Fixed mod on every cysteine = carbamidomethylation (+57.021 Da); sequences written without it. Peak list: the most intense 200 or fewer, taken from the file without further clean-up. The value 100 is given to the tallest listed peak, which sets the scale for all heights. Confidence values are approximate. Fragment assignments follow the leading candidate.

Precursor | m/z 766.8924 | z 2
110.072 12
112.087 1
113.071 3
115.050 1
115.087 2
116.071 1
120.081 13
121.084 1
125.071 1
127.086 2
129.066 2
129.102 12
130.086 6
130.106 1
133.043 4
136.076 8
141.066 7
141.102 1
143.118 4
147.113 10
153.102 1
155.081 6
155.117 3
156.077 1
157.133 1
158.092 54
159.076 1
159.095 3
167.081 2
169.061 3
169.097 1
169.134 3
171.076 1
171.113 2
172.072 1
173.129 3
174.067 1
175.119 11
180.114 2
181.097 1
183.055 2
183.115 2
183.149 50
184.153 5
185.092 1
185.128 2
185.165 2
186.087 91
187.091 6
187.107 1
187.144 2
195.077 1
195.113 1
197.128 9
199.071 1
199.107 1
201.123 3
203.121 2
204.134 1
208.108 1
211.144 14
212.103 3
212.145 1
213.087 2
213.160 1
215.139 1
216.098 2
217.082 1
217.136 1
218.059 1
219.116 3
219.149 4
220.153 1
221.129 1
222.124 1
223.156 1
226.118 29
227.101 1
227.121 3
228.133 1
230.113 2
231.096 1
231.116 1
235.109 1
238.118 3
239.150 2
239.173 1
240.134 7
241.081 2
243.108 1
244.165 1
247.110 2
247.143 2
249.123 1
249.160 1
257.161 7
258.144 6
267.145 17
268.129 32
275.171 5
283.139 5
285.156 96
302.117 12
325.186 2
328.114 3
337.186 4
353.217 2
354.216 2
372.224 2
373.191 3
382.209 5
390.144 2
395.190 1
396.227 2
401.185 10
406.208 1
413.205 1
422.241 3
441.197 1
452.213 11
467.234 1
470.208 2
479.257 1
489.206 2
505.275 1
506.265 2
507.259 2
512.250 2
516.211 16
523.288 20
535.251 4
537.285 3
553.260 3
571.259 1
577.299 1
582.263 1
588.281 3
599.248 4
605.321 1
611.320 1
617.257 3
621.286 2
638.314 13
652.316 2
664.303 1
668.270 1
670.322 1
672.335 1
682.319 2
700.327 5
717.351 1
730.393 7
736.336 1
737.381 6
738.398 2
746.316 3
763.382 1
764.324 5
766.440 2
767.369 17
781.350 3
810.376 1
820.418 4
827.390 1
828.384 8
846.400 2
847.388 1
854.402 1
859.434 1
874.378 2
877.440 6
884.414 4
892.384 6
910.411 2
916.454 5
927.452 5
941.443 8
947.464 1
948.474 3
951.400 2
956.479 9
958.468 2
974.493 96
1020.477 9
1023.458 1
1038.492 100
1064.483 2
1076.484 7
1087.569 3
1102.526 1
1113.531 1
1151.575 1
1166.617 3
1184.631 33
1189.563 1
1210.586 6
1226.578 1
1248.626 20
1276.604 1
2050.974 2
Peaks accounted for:
mz,ion
147.113,y1
275.171,y2
422.241,y3
523.288,y4
638.314,y5
737.381,y6
884.414,y7
941.443,y8
1038.492,y9
1151.575,y10
1248.626,y11
186.087,b2
285.156,b3
382.209,b4
129.102,y1-H2O
130.086,y1-NH3
258.144,y2-NH3
505.275,y4-H2O
506.265,y4-NH3
621.286,y5-NH3
820.418,y7-CH4SO
877.440,y8-CH4SO
974.493,y9-CH4SO
1020.477,y9-H2O
1184.631,y11-CH4SO
169.061,b2-NH3
267.145,b3-H2O
268.129,b3-NH3
158.092,a2
257.161,a3
354.216,a4
127.086,internal-PG-CO
143.118,internal-AV-CO
155.081,internal-PG
169.134,internal-VP-CO
171.113,internal-AV
183.149,internal-PI-CO
197.128,internal-VP
199.071,internal-DT-H2O
211.144,internal-PI
217.082,internal-DT
219.116,internal-M[+15.9949]V-CO
221.129,internal-TF-CO
247.110,internal-M[+15.9949]V
249.123,internal-TF
302.117,internal-PGM[+15.9949]
401.185,internal-PGM[+15.9949]V
512.250,internal-PIPGM[+15.9949]
516.211,internal-PGM[+15.9949]VD
611.320,internal-PIPGM[+15.9949]V
617.257,internal-PGM[+15.9949]VDT
120.081,imm F
121.084,imm F iso1
130.106,y1-H2O iso1
159.095,a2 iso1
184.153,internal-PI-CO iso1
187.091,b2 iso1
212.145,internal-PI iso1
Proposed sequence: NAVPIPGM[+15.9949]VDTFQK (99%)
Elemental formula: C68H109N17O21S
Theoretical neutral mass: 1531.7705 Da
Precursor error: -0.1 ppm
Explained intensity: 69%
Bond coverage: 12 of 13
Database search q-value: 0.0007
Taxon: Spodoptera frugiperda

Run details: Organisms in this study: Spodoptera frugiperda and Trichoplusia ni. Experimental condition: strain: Sf21; material: cells; extract: tryptic peptides, high pH reversed-phase prefractionated; method: MaxQuant Andromeda peak list, HCD FTMS. Digested with trypsin. Note that fragments of known charge are reported as if singly charged.